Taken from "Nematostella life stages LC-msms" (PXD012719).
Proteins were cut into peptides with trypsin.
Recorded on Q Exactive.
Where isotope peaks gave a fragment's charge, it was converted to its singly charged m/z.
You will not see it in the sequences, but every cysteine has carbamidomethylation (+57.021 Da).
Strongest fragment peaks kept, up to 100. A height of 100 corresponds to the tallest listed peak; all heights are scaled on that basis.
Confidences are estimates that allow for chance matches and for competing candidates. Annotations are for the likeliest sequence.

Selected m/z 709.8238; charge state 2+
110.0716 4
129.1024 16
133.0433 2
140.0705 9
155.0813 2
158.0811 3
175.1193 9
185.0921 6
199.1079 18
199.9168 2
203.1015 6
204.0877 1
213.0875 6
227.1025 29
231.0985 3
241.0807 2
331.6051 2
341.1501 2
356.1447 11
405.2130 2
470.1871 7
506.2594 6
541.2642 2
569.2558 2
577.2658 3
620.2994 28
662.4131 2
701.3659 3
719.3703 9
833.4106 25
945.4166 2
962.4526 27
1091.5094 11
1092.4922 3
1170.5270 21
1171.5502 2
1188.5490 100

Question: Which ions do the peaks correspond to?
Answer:
  175.12 y1 +R
  405.21 y3 +TE
  506.26 y4 +T
  620.30 y5 +N
  719.37 y6 +V
  833.41 y7 +N
  962.45 y8 +E
  1091.51 y9 +E
  1188.55 y10 +P
  231.10 b2 +ET
  701.37 y6-H2O
  945.42 y8-NH3
  1170.53 y10-H2O
  213.09 b2-H2O
  203.10 a2
  199.11 int TP
  227.10 int PE
  356.14 int PEE
  470.19 int PEEN
  569.26 int PEENV

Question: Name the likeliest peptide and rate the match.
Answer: ETPEENVNTTER (0.99)

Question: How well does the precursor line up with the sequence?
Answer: With a calculated m/z of 709.8233, the error comes to +0.7 ppm.

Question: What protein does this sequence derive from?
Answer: Cullin family profile domain-containing protein (NEMVEDRAFT_v1g171734, A7SKY8), residues 494 to 505.